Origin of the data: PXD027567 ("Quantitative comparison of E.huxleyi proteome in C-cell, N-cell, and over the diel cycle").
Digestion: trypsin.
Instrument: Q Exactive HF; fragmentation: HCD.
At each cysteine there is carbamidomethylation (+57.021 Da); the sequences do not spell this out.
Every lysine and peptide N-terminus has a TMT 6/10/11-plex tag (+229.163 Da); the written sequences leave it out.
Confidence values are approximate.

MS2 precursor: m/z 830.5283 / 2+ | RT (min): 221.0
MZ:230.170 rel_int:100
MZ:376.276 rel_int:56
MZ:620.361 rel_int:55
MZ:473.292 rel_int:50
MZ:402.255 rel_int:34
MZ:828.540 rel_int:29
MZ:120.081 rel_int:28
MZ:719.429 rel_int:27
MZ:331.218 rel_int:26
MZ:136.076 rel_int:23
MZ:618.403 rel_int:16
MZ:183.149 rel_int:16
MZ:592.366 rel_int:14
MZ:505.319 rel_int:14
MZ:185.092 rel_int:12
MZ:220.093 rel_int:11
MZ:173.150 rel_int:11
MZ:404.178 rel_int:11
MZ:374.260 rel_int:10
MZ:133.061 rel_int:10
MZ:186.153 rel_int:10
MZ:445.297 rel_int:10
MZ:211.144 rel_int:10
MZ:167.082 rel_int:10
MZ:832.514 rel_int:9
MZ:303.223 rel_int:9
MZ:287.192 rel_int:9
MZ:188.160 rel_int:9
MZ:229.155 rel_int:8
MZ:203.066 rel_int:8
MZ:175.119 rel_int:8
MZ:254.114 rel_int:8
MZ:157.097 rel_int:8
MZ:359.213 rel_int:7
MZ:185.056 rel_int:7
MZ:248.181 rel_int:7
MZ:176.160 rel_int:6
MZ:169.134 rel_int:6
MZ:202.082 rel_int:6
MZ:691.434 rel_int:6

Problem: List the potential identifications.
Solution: {"TAAFVIPILEK": "99%"}

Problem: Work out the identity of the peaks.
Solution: 376.276: y1, 505.319: y2, 618.403: y3, 828.540: y5, 331.218: b1, 402.255: b2, 473.292: b3, 620.361: b4, 719.429: b5, 832.514: b6, 303.223: a1, 374.260: a2, 445.297: a3, 592.366: a4, 691.434: a5, 183.149: int IP-CO, 211.144: int IP, 120.081: imm. F, 230.170: tag ion

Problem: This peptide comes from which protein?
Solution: Uncharacterized protein (EMIHUDRAFT_73141, R1CZF2), residues 118 to 128; the same sequence is also encoded elsewhere (other genes: 1).

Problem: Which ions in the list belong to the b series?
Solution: b1, b2, b3, b4, b5 and b6.